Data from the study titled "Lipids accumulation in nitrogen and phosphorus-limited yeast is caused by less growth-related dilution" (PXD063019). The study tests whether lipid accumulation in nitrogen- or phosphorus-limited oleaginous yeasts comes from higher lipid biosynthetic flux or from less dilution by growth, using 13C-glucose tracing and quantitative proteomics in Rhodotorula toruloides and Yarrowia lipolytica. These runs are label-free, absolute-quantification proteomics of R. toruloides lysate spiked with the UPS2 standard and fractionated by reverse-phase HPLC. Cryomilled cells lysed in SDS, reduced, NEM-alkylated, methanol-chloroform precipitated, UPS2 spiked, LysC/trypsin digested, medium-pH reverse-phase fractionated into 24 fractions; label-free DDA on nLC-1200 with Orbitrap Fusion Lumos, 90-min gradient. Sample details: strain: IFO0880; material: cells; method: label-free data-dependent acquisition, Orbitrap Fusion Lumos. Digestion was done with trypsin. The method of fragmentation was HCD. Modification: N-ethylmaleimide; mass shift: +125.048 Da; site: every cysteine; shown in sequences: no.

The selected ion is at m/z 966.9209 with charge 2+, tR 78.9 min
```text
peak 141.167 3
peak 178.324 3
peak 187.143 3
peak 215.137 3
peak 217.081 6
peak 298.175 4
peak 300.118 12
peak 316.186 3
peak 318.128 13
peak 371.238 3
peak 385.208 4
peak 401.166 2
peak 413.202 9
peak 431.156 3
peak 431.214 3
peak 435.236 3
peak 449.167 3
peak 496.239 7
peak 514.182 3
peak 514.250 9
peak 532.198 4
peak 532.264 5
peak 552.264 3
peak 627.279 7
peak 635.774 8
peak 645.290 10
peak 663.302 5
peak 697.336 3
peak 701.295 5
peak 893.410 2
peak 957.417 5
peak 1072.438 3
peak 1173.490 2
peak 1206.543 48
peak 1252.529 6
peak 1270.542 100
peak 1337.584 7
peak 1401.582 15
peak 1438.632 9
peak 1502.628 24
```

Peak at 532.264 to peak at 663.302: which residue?
Taking the difference yields 131.038, in agreement with methionine (M), residue mass 131.040.

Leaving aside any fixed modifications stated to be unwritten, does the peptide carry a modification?
Yes. The peptide carries the following: oxidation on M15.

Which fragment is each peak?
internal TI-CO at 187.143, internal TI at 215.137, b2+ at 217.081, internal TIT-H2O at 298.175, b3-H2O+ at 300.118, internal TIT at 316.186, b3+ at 318.128, y3-CH4SO+ at 371.238, b4-H2O+ at 413.202, b4+ at 431.214, y3+ at 435.236, b5-H2O+ at 514.250, b5+ at 532.264, y10++ at 635.774, b6-H2O+ at 645.290, b6+ at 663.302, y5+ at 697.336, y11++ at 701.295, y7+ at 957.417, y8+ at 1072.438, y9+ at 1173.490, y10-CH4SO+ at 1206.543, y10-H2O+ at 1252.529, y10+ at 1270.542, y11-CH4SO+ at 1337.584, y11+ at 1401.582, y12-CH4SO+ at 1438.632, y12+ at 1502.628

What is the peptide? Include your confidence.
  TDTITMPTDEMFDLM[Oxidation]R, probability 99%

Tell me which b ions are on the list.
b2, b3, b4, b5 and b6.

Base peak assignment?
m/z 1270.542, ion y10+, the last 10 residues (PTDEMFDLMR), charge 1+.